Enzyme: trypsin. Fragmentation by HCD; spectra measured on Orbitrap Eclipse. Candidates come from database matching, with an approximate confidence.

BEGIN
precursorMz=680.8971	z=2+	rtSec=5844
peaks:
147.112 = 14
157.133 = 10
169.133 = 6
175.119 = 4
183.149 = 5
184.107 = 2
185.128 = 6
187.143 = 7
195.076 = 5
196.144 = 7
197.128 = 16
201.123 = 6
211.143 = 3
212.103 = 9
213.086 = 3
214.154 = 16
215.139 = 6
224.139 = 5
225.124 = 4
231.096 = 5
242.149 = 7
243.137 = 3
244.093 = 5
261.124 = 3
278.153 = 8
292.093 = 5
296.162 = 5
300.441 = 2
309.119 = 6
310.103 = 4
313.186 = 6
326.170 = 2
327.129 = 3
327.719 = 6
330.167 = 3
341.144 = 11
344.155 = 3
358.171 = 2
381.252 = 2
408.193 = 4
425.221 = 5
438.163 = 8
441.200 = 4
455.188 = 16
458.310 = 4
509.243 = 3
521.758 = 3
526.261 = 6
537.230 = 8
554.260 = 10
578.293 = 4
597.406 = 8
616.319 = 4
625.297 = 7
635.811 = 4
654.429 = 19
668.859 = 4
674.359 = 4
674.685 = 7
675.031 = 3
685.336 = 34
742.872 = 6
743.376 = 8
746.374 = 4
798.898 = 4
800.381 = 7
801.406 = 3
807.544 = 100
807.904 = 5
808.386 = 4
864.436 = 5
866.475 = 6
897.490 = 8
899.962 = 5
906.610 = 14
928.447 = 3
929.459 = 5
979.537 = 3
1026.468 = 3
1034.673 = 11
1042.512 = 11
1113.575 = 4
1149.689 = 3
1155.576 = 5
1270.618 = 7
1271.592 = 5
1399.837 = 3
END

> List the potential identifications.
NPDQVPIPIVLR
Match probability: 99%

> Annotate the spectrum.
175.119 [y1]; 597.406 [y5]; 807.544 [y7]; 906.610 [y8]; 1034.673 [y9]; 1149.689 [y10]; 212.103 [b2]; 327.129 [b3]; 455.188 [b4]; 554.260 [b5]; 195.076 [b2-NH3]; 309.119 [b3-H2O]; 310.103 [b3-NH3]; 438.163 [b4-NH3]; 537.230 [b5-NH3]; 746.374 [b7-H2O]; 184.107 [a2]; 526.261 [a5]; 341.144 [int. PDQ]
Further peaks fit a co-eluting peptide: QLALETIDINKDPYFMK, 3+, precursor 680.35. Ions: 147.112 [y1]; 242.149 [b2]; 278.153 [y2]; 313.186 [b3]; 425.221 [y3]; 685.336 [y5]; 1270.618 [y10]